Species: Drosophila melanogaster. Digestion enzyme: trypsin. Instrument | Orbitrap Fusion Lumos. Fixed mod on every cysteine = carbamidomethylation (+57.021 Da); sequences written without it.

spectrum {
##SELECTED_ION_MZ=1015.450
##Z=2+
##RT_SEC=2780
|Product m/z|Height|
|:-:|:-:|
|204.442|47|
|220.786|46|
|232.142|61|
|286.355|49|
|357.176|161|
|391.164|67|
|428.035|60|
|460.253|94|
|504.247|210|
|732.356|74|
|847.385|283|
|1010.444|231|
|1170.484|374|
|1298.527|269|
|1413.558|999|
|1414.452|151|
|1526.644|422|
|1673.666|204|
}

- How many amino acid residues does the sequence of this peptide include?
  Peptide length = 17 residues.

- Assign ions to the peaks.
  232.142: y2
357.176: b3
460.253: y4
504.247: b4
732.356: b6
847.385: y8
1010.444: y9
1170.484: y10
1298.527: y11
1413.558: y12
1526.644: y13

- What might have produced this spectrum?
  IDQFIDQCYGNTDDLGR
Confidence in the match: 99%

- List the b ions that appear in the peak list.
  b3, b4 and b6.

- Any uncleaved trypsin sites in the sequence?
  No missed sites.